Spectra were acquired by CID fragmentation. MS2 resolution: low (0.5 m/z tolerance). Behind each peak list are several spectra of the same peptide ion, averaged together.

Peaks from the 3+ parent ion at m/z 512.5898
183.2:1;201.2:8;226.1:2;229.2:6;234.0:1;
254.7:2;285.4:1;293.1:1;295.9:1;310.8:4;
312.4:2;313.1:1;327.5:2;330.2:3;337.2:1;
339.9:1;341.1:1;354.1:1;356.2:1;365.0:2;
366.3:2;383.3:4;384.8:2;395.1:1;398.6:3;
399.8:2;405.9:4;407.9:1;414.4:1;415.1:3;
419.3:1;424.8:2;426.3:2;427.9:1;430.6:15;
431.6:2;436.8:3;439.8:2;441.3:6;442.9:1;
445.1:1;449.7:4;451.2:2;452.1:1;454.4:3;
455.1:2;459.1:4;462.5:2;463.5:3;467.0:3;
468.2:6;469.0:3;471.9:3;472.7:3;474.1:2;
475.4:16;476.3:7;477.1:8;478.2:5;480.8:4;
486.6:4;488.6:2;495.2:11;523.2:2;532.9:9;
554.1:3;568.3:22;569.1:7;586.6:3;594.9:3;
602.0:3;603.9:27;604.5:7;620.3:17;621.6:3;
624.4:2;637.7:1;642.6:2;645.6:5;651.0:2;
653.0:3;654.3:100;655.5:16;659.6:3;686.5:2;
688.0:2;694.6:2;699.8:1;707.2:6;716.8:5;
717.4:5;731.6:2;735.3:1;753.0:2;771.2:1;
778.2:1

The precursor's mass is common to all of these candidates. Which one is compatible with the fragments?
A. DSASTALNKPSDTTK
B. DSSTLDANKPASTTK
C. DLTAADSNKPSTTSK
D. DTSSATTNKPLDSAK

C = DLTAADSNKPSTTSK.

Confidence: near certain, 99%
Peak annotations: {"229.2": "b2", "330.2": "b3", "430.6": "y13-H2O 3+", "475.4": "y9 2+", "523.2": "y5", "532.9": "y10 2+", "568.3": "y11 2+", "603.9": "y12 2+", "620.3": "y6", "654.3": "y13 2+"}